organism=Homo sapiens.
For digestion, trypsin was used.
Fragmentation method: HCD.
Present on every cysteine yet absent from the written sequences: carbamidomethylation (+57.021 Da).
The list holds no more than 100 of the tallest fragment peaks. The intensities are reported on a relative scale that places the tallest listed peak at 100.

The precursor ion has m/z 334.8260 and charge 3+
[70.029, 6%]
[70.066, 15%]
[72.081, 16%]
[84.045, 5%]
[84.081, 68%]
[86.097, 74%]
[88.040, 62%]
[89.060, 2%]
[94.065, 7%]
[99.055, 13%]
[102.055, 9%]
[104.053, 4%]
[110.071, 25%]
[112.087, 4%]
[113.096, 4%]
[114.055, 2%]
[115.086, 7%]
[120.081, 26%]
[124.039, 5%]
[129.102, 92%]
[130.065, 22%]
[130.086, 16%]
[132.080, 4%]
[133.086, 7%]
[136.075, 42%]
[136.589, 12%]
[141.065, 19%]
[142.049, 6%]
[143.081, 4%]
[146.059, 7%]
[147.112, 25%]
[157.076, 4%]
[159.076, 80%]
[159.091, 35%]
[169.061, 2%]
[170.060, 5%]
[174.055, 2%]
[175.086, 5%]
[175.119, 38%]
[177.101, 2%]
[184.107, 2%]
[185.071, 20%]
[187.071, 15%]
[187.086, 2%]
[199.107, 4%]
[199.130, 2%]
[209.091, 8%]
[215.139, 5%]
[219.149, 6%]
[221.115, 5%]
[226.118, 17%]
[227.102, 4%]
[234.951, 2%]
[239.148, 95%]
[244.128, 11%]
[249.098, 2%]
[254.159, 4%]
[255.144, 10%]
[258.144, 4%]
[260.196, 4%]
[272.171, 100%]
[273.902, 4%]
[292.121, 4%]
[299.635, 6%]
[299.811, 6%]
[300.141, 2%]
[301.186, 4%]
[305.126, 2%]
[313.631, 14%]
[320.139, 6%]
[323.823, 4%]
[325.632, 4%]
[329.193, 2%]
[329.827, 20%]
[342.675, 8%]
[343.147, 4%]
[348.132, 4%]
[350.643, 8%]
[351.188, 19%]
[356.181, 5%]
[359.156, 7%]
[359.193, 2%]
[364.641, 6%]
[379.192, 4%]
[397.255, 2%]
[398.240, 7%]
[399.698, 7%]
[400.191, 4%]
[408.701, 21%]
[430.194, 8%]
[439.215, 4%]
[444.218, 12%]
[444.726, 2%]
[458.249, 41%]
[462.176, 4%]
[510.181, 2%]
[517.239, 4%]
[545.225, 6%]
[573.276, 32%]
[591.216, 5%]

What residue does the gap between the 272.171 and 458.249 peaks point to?
They sit 186.078 apart, and that matches tryptophan (W) (residue mass 186.079).

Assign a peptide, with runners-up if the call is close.
DADKDWPR (0.99)

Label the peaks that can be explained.
70.066 → P immonium
84.081 → K-NH3 immonium
88.040 → a1
112.087 → R-NH3 immonium
136.589 → y2++
159.076 → a2
159.091 → W immonium
169.061 → b2-H2O
175.119 → y1
187.071 → b2
221.115 → y3-NH3++
254.159 → y2-H2O
255.144 → y2-NH3
272.171 → y2
342.675 → y5-NH3++
351.188 → y5++
359.156 → int DKD
399.698 → y6-H2O++
400.191 → y6-NH3++
408.701 → y6++
430.194 → b4
444.218 → y7++
458.249 → y3
573.276 → y4

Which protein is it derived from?
Zinc finger CCCH domain-containing protein 13 (ZC3H13, Q5T200), residues 1326 to 1333.

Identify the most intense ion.
The annotation at m/z 272.171 is y2, which stands for the last 2 residues (PR), charge 1+.